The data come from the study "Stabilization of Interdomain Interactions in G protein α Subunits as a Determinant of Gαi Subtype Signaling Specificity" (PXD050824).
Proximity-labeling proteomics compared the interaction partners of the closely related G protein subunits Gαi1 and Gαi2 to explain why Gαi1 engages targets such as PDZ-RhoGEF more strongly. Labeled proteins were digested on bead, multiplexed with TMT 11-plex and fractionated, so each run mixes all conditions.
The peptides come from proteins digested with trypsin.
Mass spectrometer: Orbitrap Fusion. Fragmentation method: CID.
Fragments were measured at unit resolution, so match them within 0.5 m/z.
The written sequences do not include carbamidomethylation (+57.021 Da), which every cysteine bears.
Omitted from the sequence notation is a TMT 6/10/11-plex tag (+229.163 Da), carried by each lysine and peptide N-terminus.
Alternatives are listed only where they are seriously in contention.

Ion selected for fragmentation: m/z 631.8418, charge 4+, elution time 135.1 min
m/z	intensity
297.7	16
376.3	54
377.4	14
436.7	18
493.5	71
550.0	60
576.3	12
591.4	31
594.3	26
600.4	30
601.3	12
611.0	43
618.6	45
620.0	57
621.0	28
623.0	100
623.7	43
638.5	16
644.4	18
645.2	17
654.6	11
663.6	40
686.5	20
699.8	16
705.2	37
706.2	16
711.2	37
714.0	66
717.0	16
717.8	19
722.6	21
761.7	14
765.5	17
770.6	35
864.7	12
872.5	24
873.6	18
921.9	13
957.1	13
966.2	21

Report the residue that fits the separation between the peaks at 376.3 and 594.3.
For a gap of 218.0, the match is tryptophan (W) with dioxidation, with residue mass 218.1.

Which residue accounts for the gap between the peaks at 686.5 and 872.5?
A difference of 186.0 is observed; it matches tryptophan (W), residue mass 186.1.

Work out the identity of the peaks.
376.3 y1 +K, 594.3 y2 +W[Dioxidation], 297.7 y2++, 591.4 y8++, 620.0 y9++ +G, 663.6 y10++ +S, 714.0 y11++ +T, 770.6 y12++ +L, 686.5 b4, 872.5 b5 +W, 966.2 b16++, 576.3 y2-H2O, 654.6 y10-H2O++, 864.7 b14-H2O++, 957.1 b16-H2O++, 377.4 y1 13C

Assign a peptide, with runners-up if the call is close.
INTQWLLTSGTTEANAW[Dioxidation]K
Confidence in the match: 90%

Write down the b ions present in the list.
b4, b5 and b16.

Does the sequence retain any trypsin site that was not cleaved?
No site was missed.